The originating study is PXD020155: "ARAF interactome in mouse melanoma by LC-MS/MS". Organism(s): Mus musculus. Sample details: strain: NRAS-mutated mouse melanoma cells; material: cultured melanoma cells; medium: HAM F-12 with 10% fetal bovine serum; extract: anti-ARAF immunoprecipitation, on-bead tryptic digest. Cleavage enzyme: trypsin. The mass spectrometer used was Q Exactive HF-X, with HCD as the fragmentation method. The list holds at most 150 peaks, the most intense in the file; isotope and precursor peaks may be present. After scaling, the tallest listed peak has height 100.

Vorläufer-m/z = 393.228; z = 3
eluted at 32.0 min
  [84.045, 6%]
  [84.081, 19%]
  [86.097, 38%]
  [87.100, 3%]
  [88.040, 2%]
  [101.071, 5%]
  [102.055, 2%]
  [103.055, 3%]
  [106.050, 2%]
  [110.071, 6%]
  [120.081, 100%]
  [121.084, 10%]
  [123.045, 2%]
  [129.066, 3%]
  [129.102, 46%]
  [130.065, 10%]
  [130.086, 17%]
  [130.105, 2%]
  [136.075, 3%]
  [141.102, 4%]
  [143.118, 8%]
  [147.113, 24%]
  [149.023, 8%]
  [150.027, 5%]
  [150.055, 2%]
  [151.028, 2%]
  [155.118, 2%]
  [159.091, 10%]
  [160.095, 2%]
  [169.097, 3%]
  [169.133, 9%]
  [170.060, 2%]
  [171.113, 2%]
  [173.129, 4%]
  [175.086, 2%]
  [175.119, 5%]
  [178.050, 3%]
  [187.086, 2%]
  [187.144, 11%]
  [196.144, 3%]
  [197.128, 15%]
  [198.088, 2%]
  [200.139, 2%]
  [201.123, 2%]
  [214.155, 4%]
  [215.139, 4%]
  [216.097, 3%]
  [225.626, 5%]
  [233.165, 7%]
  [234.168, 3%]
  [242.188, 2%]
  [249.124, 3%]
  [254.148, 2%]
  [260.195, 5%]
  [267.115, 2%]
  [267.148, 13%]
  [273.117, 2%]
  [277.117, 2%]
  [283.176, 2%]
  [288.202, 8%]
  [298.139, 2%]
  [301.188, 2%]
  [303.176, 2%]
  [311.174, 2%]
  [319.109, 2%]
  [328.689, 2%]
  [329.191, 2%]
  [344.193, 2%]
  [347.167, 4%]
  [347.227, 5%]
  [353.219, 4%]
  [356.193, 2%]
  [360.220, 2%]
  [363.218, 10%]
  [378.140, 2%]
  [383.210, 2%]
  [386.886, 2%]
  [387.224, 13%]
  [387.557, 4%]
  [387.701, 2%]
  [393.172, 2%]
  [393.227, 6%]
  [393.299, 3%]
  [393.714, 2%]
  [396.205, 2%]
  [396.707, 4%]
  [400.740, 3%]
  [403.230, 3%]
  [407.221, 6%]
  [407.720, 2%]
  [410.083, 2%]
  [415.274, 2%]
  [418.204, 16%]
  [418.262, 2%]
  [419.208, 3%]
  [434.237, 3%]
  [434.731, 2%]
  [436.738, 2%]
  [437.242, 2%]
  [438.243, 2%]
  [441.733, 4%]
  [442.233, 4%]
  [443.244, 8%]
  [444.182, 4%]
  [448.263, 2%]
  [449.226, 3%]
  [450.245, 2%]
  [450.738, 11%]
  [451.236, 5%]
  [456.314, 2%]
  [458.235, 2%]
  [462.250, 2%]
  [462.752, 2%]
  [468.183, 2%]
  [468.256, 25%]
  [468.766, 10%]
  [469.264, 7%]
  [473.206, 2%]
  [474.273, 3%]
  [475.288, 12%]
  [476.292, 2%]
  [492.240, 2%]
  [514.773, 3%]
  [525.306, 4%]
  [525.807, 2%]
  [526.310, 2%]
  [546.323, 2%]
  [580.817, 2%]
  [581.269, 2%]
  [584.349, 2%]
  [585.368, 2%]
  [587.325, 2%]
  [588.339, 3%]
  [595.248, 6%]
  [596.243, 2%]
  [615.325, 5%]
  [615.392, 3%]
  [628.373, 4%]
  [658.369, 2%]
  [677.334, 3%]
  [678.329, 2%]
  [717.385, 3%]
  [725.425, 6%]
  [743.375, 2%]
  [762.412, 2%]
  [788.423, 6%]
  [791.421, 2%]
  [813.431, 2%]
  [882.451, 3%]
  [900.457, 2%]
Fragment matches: 147.113 is y1 +K | 260.195 is y2 +I | 347.227 is y3 +S | 418.262 is y4 +A | 475.288 is y5 +G | 546.323 is y6 +A | 468.766 is y9++ +SRF | 525.306 is y10++ +L | 129.102 is y1-H2O | 130.086 is y1-NH3 | 242.188 is y2-H2O | 201.123 is y4-NH3++ | 311.174 is b3-H2O | 468.256 is b4-NH3 | 615.325 is b5-NH3 | 743.375 is b7-NH3 | 813.431 is b8-H2O | 407.221 is b8-H2O++ | 900.457 is b9-H2O | 450.738 is b9-H2O++ | 101.071 is a1 | 214.155 is a2 | 301.188 is a3 | 387.224 is prec-H2O+++ | 393.227 is prec+++ | 129.066 is int AG | 198.088 is int GAS-H2O | 216.097 is int GAS | 347.167 is int FAGA | 84.045 is imm. Q-NH3 | 84.081 is imm. K-NH3 | 86.097 is imm. L/I | 120.081 is imm. F | 87.100 is imm. L/I iso1 | 121.084 is imm. F iso1 | 130.105 is y1-H2O iso1 | 387.557 is prec-H2O+++ iso1 | 407.720 is b8-H2O++ iso1 | 451.236 is b9-H2O++ iso1 | 469.264 is y9++ iso1 | 476.292 is y5 iso1 | 525.807 is y10++ iso1 | 526.310 is y10++ iso2
Interpretation: QLSRFAGASIK
Match probability: 99%
Modified residues: none | Molecular formula: C52H88N16O15 | Monoisotopic mass: 1176.6615 Da | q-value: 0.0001 | Source protein: Insulin-like growth factor 2 mRNA-binding protein 3 (Igf2bp3, Q9CPN8) | Order not fixed by the main ion series: S3-F5